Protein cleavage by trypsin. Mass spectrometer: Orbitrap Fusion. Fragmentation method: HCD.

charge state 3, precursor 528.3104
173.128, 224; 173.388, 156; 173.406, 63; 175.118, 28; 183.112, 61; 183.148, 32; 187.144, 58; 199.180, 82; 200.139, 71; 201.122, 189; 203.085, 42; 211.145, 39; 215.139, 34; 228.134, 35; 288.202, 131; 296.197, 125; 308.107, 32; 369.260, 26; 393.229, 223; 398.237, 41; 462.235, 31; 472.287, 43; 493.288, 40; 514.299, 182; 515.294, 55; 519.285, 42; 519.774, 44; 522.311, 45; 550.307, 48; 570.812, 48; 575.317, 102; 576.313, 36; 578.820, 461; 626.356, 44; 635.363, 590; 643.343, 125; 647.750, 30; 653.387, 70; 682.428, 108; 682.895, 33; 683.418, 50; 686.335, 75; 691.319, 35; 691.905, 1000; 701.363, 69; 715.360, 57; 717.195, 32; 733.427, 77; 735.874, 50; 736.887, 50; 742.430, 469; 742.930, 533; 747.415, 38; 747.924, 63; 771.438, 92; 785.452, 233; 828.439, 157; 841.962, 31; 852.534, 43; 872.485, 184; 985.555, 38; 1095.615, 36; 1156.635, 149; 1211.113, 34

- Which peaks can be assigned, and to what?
  691.905 -> y12++ | 635.363 -> y11++ | 742.930 -> y13++ iso1 | 742.430 -> y13++ | 578.820 -> y10++ | 173.128 -> a2 | 201.122 -> b2 | 872.485 -> y7 | 514.299 -> y4 | 1156.635 -> y10 | 288.202 -> y2 | 643.343 -> y5 | 296.197 -> b3-H2O | 771.438 -> y6 | 733.427 -> y13-H2O++ | 200.139 -> int(NL-CO) | 183.112 -> b2-H2O | 187.144 -> int(TL-CO) | 550.307 -> y9++ | 522.311 -> parent-H2O+++ | 626.356 -> y11-H2O++ | 493.288 -> y8++ | 228.134 -> int(NL) | 215.139 -> int(TL) | 682.895 -> y12-H2O++ | 175.118 -> y1

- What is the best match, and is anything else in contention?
  VTLIGNLTKEPELR
Estimated confidence: high